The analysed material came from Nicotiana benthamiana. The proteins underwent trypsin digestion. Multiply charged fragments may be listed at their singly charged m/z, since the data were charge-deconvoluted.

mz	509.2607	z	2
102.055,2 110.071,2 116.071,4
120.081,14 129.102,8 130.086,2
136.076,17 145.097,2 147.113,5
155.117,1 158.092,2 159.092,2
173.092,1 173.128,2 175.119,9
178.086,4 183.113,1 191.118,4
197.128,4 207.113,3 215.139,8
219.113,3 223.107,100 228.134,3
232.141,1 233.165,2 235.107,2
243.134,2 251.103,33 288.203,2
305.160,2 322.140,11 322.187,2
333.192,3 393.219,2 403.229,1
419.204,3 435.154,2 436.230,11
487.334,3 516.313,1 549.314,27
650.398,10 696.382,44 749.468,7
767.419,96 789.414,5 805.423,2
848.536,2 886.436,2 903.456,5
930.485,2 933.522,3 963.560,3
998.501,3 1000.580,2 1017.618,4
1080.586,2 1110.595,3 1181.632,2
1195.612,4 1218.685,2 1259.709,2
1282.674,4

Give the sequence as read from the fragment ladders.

Neutral precursor mass: 1016.507 Da, from m/z 509.2607 at charge 2+.

With water plus a proton (19.018) as the starting point, the y ladder from the C-terminus reads:
y1 175.119: +156.101 = R
y2 322.187: +147.068 = F
y3 436.230: +114.043 = N
y4 549.314: +113.084 = L/I
y5 696.382: +147.068 = F
y6 767.419: +71.037 = A
y7 930.485: +163.066 = Y
Beyond the last y ion, up to the whole peptide (MH+): 87.03 = S

b series from the N-terminal end, starting value H+ (1.007):
b2 251.103: +250.096 = a gap (could be S + Y, in either order)
b3 322.140: +71.037 = A

The peptide in the match is SYAFINFR, at 1016.508 Da by calculation. The steps do not tell L from I, so the letters chosen there are not shown by the ladders.

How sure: 99%
Annotation: a2 at 223.107, y6 at 767.419, y5 at 696.382, b2 at 251.103, y4 at 549.314, imm. Y at 136.076, imm. F at 120.081, y3 at 436.230, b3 at 322.140, y1 at 175.119, int(AF-CO) at 191.118, int(IN) at 228.134, y3-NH3 at 419.204, int(YA-CO) at 207.113, int(AF) at 219.113, int(YA) at 235.107, y2-NH3 at 305.160, y2 at 322.187, y1-NH3 at 158.092, y7 at 930.485